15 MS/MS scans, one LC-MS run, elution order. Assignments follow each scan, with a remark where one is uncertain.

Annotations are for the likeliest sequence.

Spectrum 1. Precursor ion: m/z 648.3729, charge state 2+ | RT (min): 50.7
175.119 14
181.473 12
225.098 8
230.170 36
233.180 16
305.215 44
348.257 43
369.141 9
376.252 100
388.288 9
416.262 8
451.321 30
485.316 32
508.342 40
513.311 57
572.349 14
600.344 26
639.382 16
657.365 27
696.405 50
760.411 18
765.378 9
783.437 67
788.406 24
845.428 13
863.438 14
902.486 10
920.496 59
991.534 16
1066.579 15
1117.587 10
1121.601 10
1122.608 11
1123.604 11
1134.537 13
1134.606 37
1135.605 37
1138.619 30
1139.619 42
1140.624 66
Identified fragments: 451.32 -> y1 +K(+304.21), 508.34 -> y2 +G, 639.38 -> y3 +M, 696.41 -> y4 +G, 783.44 -> y5 +S, 920.50 -> y6 +H, 376.25 -> b1 +(+304.21)-A, 513.31 -> b2 +H, 600.34 -> b3 +S, 657.37 -> b4 +G, 788.41 -> b5 +M, 845.43 -> b6 +G, 902.49 -> y6-H2O, 348.26 -> a1, 485.32 -> a2, 572.35 -> a3, 760.41 -> a5, 225.10 -> int(HS), 305.22 -> tag ion
Suggested sequence: (+304.21)-AHSGMGK(+304.21) [99%]
Elemental formula: C43[13C]14H96N12[15N]4O15S; Termini: one end was not made by the enzyme; Order not shown by the fragments: none

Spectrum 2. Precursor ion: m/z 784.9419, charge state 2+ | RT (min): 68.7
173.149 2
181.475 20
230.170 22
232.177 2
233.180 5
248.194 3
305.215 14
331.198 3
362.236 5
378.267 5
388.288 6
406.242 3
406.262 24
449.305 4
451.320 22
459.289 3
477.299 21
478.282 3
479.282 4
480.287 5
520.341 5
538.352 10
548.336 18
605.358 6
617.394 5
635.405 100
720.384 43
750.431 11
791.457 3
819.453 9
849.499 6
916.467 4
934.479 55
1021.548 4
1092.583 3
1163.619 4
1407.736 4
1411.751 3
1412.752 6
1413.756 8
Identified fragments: 451.32 -> y1 +K(+304.21), 538.35 -> y2 +S, 635.41 -> y3 +P, 750.43 -> y4 +D, 849.50 -> y5 +V, 1021.55 -> y7 +GD, 1092.58 -> y8 +A, 1163.62 -> y9 +A, 406.26 -> b1 +(+304.21)-T, 477.30 -> b2 +A, 548.34 -> b3 +A, 605.36 -> b4 +G, 720.38 -> b5 +D, 819.45 -> b6 +V, 934.48 -> b7 +D, 617.39 -> y3-H2O, 459.29 -> b2-H2O, 916.47 -> b7-H2O, 378.27 -> a1, 449.31 -> a2, 520.34 -> a3, 791.46 -> a6, 305.22 -> tag ion
Suggested sequence: (+304.21)-TAAGDVDPSK(+304.21) [99%]
Elemental formula: C55[13C]14H115N13[15N]4O23; Termini: one end was not made by the enzyme; Order not shown by the fragments: none

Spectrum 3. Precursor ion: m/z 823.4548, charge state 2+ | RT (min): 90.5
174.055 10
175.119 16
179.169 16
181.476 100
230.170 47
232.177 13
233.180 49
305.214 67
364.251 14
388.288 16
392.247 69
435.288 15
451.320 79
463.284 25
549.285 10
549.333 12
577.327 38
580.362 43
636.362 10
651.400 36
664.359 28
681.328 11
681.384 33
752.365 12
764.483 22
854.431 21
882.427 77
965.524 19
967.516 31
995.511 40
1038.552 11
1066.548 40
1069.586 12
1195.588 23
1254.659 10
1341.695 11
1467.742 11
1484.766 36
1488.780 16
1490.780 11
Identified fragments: 451.32 -> y1 +K(+304.21), 580.36 -> y2 +E, 651.40 -> y3 +A, 764.48 -> y4 +L, 1069.59 -> y6 +SW(+31.99), 1254.66 -> y8 +AN, 392.25 -> b1 +(+304.21)-S, 463.28 -> b2 +A, 577.33 -> b3 +N, 664.36 -> b4 +S, 882.43 -> b5 +W(+31.99), 995.51 -> b6 +L, 1066.55 -> b7 +A, 1195.59 -> b8 +E, 965.52 -> y5-NH3, 364.25 -> a1, 435.29 -> a2, 549.33 -> a3, 636.36 -> a4, 854.43 -> a5, 967.52 -> a6, 1038.55 -> a7, 305.21 -> tag ion
Suggested sequence: (+304.21)-SANSW(+31.99)LAEK(+304.21) [90%]
Elemental formula: C60[13C]14H118N14[15N]4O23; Order not shown by the fragments: none

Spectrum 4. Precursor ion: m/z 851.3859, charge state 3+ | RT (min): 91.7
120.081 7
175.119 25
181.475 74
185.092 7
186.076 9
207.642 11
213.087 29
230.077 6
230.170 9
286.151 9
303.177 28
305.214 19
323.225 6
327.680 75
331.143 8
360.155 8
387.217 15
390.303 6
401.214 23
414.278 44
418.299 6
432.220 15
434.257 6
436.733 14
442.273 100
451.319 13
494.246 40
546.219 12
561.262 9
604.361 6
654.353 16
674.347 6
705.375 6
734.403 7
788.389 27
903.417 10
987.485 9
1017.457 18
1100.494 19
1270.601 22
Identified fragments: 175.12 -> y1 +R, 303.18 -> y2 +Q, 432.22 -> y3 +E, 561.26 -> y4 +E, 674.35 -> y5 +I, 788.39 -> y6 +N, 903.42 -> y7 +N(+0.98), 1017.46 -> y8 +N, 442.27 -> b1 +(+304.21)-H, 654.35 -> b3 +PD, 327.68 -> b3++, 401.21 -> b4++ +F, 436.73 -> b5++ +A, 987.49 -> b6 +D, 494.25 -> b6++, 286.15 -> y2-NH3, 1100.49 -> y9-CH4SO, 1270.60 -> y11-CH4SO, 414.28 -> a1, 185.09 -> int(PD-CO), 213.09 -> int(PD), 230.08 -> int(NN(+0.98)), 331.14 -> int(C(+57.02)GL), 360.16 -> int(PDF), 546.22 -> int(PDFAD), 120.08 -> imm. F, 305.21 -> tag ion
Suggested sequence: (+304.21)-HPDFADAC(+57.02)GLM(+15.99)NN(+0.98)NIEEQR [90%]
Elemental formula: C99[13C]7H163N29[15N]2O38S2; Order not shown by the fragments: P2-D3, A7-M11

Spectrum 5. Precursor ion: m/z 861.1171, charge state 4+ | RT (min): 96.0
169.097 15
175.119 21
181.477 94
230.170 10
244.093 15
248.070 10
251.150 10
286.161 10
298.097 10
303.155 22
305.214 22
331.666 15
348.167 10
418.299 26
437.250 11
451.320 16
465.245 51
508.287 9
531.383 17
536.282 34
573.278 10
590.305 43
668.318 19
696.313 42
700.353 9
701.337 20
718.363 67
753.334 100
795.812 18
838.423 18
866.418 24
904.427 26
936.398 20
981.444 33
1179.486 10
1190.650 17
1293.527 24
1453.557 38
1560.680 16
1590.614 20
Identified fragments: 175.12 -> y1 +R, 590.31 -> y4 +PQW(+3.99), 718.36 -> y5 +Q, 904.43 -> y7 +AD, 1179.49 -> y9 +C(+57.02)D, 1293.53 -> y10 +N, 1453.56 -> y11 +C(+57.02), 1590.61 -> y12 +H, 795.81 -> y12++, 936.40 -> y15++ +PAL, 465.25 -> b1 +(+304.21)-C(+57.02), 536.28 -> b2 +A, 696.31 -> b3 +C(+57.02), 753.33 -> b4 +G, 866.42 -> b5 +L, 981.44 -> b6 +D, 348.17 -> y2-NH3, 573.28 -> y4-NH3, 701.34 -> y5-NH3, 437.25 -> a1, 508.29 -> a2, 668.32 -> a3, 838.42 -> a5, 169.10 -> int(PA), 244.09 -> int(DQ), 248.07 -> int(SC(+57.02)), 251.15 -> int(LH), 298.10 -> int(HC(+57.02)), 305.21 -> tag ion
Suggested sequence: (+304.21)-C(+57.02)AC(+57.02)GLDQSC(+57.02)VDPALHC(+57.02)NC(+57.02)DADQPQW(+3.99)R [90%]
Elemental formula: C131[13C]7H214N42[15N]2O49S5; Order not shown by the fragments: Q7-D11, P12-L14, C18-D19, A20-D21, P23-W25

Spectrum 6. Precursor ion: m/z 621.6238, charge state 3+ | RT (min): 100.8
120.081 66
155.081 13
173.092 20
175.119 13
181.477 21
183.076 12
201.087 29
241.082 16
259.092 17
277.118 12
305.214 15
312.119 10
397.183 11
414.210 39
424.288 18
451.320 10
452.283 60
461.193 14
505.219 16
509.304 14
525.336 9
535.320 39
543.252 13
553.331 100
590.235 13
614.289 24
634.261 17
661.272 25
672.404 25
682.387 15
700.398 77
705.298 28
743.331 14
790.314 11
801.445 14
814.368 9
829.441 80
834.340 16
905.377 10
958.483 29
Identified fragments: 175.12 -> y1 +R, 505.22 -> y4 +C(+57.02)TS(-18.01), 634.26 -> y5 +E, 705.30 -> y6 +A, 834.34 -> y7 +E, 905.38 -> y8 +A, 452.28 -> b1 +(+304.21)-F, 553.33 -> b2 +T, 700.40 -> b3 +F, 829.44 -> b4 +E, 958.48 -> b5 +E, 535.32 -> b2-H2O, 682.39 -> b3-H2O, 424.29 -> a1, 525.34 -> a2, 672.40 -> a3, 801.45 -> a4, 173.09 -> int(EA-CO), 183.08 -> int(EA-H2O), 201.09 -> int(EA), 241.08 -> int(EE-H2O), 259.09 -> int(EE), 277.12 -> int(FE), 120.08 -> imm. F, 305.21 -> tag ion
Suggested sequence: (+304.21)-FTFEEAEAEC(+57.02)TS(-18.01)R [45%]; (+304.21)-FTFEEAEAEC(+57.02)T(-18.01)SR [45%]

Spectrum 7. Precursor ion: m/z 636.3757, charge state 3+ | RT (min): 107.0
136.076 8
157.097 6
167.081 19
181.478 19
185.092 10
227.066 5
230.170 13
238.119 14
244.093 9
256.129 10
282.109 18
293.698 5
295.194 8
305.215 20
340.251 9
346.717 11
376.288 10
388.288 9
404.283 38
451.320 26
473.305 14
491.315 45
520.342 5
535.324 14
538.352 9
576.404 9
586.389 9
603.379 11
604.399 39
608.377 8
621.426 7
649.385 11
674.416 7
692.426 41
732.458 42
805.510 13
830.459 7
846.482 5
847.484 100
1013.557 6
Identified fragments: 451.32 -> y1 +K(+304.21), 538.35 -> y2 +S, 692.43 -> y4 +AT(-18.01), 346.72 -> y4++, 805.51 -> y5 +L, 404.28 -> b1 +(+304.21)-V, 491.32 -> b2 +S, 604.40 -> b3 +L, 732.46 -> b4 +Q, 847.48 -> b5 +D, 520.34 -> y2-H2O, 603.38 -> y3-H2O, 674.42 -> y4-H2O, 473.31 -> b2-H2O, 586.39 -> b3-H2O, 830.46 -> b5-NH3, 1013.56 -> b7-H2O, 376.29 -> a1, 576.40 -> a3, 157.10 -> int(PS-CO), 167.08 -> int(PS-H2O), 185.09 -> int(PS), 238.12 -> int(PSA-H2O), 244.09 -> int(QD), 256.13 -> int(PSA), 305.22 -> tag ion
Suggested sequence: (+304.21)-VSLQDPSALAT(-18.01)SK(+304.21) [70%]; (+304.21)-VSLQDPSALATS(-18.01)K(+304.21) [20%]

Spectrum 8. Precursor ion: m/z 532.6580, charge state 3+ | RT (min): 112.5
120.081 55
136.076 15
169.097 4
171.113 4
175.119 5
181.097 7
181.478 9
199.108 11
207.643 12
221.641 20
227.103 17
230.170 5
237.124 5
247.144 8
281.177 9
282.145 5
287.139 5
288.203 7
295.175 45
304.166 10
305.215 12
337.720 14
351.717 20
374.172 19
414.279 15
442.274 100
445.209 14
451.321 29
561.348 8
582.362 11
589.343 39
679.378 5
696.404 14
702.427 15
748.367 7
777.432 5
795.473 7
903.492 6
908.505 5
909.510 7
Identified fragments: 451.32 -> y1 +K(+304.21), 582.36 -> y2 +M, 696.40 -> y3 +N, 795.47 -> y4 +V, 442.27 -> b1 +(+304.21)-H, 221.64 -> b1++, 589.34 -> b2 +F, 295.18 -> b2++, 702.43 -> b3 +L, 351.72 -> b3++, 679.38 -> y3-NH3, 414.28 -> a1, 561.35 -> a2, 120.08 -> imm. F, 305.22 -> tag ion
Suggested sequence: (+304.21)-HFLVVNMK(+304.21) [99%]
Elemental formula: C62[13C]14H124N14[15N]4O16S; Termini: one end was not made by the enzyme; Order not shown by the fragments: none

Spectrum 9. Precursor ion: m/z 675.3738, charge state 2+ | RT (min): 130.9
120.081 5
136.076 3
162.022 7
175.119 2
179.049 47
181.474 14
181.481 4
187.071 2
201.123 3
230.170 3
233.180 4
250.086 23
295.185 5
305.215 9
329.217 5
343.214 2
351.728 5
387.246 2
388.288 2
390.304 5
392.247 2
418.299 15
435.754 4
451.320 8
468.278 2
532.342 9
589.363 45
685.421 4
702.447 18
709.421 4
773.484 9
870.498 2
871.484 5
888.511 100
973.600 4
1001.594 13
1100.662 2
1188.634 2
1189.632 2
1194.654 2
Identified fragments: 179.05 -> y1 +C(+57.02), 250.09 -> y2 +A, 418.30 -> b1 +(+304.21)-L, 532.34 -> b2 +N, 589.36 -> b3 +G, 702.45 -> b4 +L, 773.48 -> b5 +A, 888.51 -> b6 +D, 1001.59 -> b7 +L, 1100.66 -> b8 +V, 685.42 -> b4-NH3, 870.50 -> b6-H2O, 871.48 -> b6-NH3, 390.30 -> a1, 973.60 -> a7, 187.07 -> int(AD), 305.22 -> tag ion
Suggested sequence: (+304.21)-LNGLADLVAC(+57.02) [99%]
Elemental formula: C52[13C]7H101N13[15N]2O18S; Termini: one end was not made by the enzyme; Order not shown by the fragments: none

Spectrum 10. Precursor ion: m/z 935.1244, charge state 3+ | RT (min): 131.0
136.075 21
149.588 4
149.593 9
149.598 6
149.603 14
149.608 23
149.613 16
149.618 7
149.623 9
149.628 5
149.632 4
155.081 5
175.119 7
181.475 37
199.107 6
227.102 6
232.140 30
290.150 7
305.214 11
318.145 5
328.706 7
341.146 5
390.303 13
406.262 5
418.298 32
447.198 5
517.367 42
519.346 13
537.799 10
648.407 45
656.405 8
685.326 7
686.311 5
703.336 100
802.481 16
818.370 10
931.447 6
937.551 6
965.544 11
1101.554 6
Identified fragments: 175.12 -> y1 +R, 232.14 -> y2 +G, 703.34 -> y7, 818.37 -> y8 +D, 931.45 -> y9 +L, 1101.55 -> y11 +GL, 418.30 -> b1 +(+304.21)-I, 517.37 -> b2 +V, 648.41 -> b3 +M, 802.48 -> b5 +PG, 965.54 -> b6 +Y, 685.33 -> y7-H2O, 686.31 -> y7-NH3, 390.30 -> a1, 937.55 -> a6, 155.08 -> int(PG), 199.11 -> int(PE-CO), 227.10 -> int(PE), 318.15 -> int(PGY), 341.15 -> int(PEN), 136.08 -> imm. Y, 305.21 -> tag ion
Suggested sequence: (+304.21)-IVMPGYYSPENM(+15.99)GLLDPATSDGR [90%]; (+304.21)-IVMPGYYSP(+15.99)ENMGLLDPATSDGR [5%]
Elemental formula: C116[13C]7H192N28[15N]2O40S2; Termini: one end was not made by the enzyme; Order not shown by the fragments: P4-G5, Y7-M12, G13-L14, P17-D21

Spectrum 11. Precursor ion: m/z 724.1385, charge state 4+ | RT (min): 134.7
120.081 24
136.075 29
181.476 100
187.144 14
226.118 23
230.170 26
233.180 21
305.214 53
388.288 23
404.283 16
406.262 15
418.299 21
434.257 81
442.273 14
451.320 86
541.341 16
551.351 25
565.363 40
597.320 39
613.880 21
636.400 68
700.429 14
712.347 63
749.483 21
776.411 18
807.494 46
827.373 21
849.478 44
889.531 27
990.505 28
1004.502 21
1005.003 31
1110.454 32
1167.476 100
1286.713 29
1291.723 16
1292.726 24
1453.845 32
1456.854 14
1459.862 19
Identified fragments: 451.32 -> y1 +K(+304.21), 565.36 -> y2 +N, 636.40 -> y3 +A, 749.48 -> y4 +L, 700.43 -> y9++, 807.49 -> y11++ +TI, 434.26 -> b1 +(+304.21)-E, 597.32 -> b2 +Y, 712.35 -> b3 +D, 827.37 -> b4 +D, 1110.45 -> b7 +N(-17.03)GE, 1167.48 -> b8 +G, 1004.50 -> b15++, 406.26 -> a1, 120.08 -> imm. F, 136.08 -> imm. Y, 305.21 -> tag ion, 1005.00 -> b15++ isotope
Suggested sequence: (+304.21)-EYDDN(-17.03)GEGITIFRPLHLANK(+304.21) [70%]; something unlisted [30%]

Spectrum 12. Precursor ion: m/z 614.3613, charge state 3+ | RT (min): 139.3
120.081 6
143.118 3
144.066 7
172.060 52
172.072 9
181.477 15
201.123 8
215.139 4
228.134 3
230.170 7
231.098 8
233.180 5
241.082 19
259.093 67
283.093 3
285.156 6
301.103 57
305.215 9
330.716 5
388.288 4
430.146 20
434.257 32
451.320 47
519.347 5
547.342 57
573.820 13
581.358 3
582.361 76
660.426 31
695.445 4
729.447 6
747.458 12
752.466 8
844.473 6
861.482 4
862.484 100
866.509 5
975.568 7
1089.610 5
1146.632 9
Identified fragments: 451.32 -> y1 +K(+304.21), 582.36 -> y2 +M, 695.45 -> y3 +I, 752.47 -> y4 +G, 866.51 -> y5 +N, 434.26 -> b1 +(+304.21)-E, 547.34 -> b2 +I, 660.43 -> b3 +L, 747.46 -> b4 +S, 862.48 -> b5 +D, 975.57 -> b6 +I, 1089.61 -> b7 +N, 1146.63 -> b8 +G, 729.45 -> b4-H2O, 844.47 -> b5-H2O, 519.35 -> a2, 172.07 -> int(NG), 201.12 -> int(LS), 228.13 -> int(IN), 285.16 -> int(ING), 305.22 -> tag ion
Suggested sequence: (+304.21)-EILSDINGIMK(+304.21) [99%]
Elemental formula: C69[13C]14H143N15[15N]4O24S; Order not shown by the fragments: none

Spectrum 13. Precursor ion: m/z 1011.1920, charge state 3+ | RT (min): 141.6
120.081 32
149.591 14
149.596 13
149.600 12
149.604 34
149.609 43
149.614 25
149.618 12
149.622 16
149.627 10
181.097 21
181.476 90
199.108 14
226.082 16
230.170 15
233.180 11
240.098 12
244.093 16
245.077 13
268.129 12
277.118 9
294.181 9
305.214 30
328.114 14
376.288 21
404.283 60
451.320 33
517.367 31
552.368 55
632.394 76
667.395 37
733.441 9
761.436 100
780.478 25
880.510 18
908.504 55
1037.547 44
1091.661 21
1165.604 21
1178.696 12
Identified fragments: 451.32 -> y1 +K(+304.21), 552.37 -> y2 +T, 667.40 -> y3 +D, 780.48 -> y4 +L, 1091.66 -> y7 +PTL, 1178.70 -> y8 +S, 404.28 -> b1 +(+304.21)-V, 517.37 -> b2 +L, 632.39 -> b3 +D, 761.44 -> b4 +E, 908.50 -> b5 +F, 1037.55 -> b6 +E, 1165.60 -> b7 +Q, 376.29 -> a1, 733.44 -> a4, 880.51 -> a5, 181.10 -> int(PT-H2O), 199.11 -> int(PT), 226.08 -> int(NE-H2O), 244.09 -> int(NE), 245.08 -> int(DE), 277.12 -> int(EF), 120.08 -> imm. F, 305.21 -> tag ion
Suggested sequence: (+304.21)-VLDEFEQNEDETVSPTLLDTK(+304.21) as its M+1 isotope [95%]
Elemental formula: C120[13C]14H214N26[15N]4O48; Order not shown by the fragments: N8-V13, P15-L17

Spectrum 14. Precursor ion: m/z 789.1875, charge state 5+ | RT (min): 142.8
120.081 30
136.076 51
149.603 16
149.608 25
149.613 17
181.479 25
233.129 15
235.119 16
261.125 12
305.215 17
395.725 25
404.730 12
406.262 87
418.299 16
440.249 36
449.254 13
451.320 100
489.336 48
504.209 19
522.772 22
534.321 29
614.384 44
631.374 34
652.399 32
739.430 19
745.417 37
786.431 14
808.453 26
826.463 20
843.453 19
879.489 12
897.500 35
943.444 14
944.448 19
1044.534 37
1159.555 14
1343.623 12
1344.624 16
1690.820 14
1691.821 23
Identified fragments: 451.32 -> y1 +K(+304.21), 614.38 -> y2 +Y, 786.43 -> y4 +GD, 843.45 -> y5 +G, 522.77 -> y8++ +GGS, 1159.56 -> y9 +N(+0.98), 418.30 -> b1 +(+304.21)-L, 489.34 -> b2 +A, 652.40 -> b3 +Y, 739.43 -> b4 +S, 826.46 -> b5 +S, 897.50 -> b6 +A, 1044.53 -> b7 +M(+15.99), 808.45 -> b5-H2O, 879.49 -> b6-H2O, 261.13 -> int(M(+15.99)L), 120.08 -> imm. F, 136.08 -> imm. Y, 305.22 -> tag ion
Suggested sequence: (+304.21)-LAYSSAM(+15.99)LSSAESSLDFSQSSSLLN(+0.98)GGSGGDYK(+304.21) [90%]
Elemental formula: C156[13C]14H267N37[15N]4O63S; Order not shown by the fragments: L8-L24, G26-S28, G30-D31

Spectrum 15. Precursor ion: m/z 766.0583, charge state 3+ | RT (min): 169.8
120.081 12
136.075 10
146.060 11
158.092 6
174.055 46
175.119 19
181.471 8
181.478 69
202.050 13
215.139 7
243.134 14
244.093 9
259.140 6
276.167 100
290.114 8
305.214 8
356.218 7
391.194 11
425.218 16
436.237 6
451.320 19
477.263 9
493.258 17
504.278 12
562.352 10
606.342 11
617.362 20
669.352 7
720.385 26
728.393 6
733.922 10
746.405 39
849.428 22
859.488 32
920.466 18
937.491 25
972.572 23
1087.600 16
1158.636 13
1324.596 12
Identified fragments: 175.12 -> y1 +R, 276.17 -> y2 +T, 391.19 -> y3 +D, 504.28 -> y4 +I, 617.36 -> y5 +L, 746.41 -> y6 +E, 859.49 -> y7 +L, 972.57 -> y8 +L, 1087.60 -> y9 +D, 1158.64 -> y10 +A, 477.26 -> b2 +(+304.21)-DG, 158.09 -> y1-NH3, 259.14 -> y2-NH3, 728.39 -> y6-H2O, 562.35 -> a3, 215.14 -> int(LE-CO), 243.13 -> int(LE), 356.22 -> int(LLE), 305.21 -> tag ion
Suggested sequence: (+304.21)-DGLN(+0.98)DMWADLLELIDTR as its M+1 isotope [50%]; (+304.21)-DGLNDMWADLLELIDTR as its M+2 isotope [40%]

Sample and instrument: Species in the dataset: Homo sapiens and Mus musculus. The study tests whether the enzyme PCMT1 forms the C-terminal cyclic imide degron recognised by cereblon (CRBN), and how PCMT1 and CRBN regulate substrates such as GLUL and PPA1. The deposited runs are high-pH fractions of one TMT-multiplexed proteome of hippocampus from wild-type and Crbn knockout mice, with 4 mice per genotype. Conditions of this sample: run type: fraction series; material: hippocampus; tmt channels: wild type and Crbn knockout mice (4 each); fraction: 14. The digestion used trypsin. For these measurements the instrument was Orbitrap Eclipse and fragmentation was done by HCD.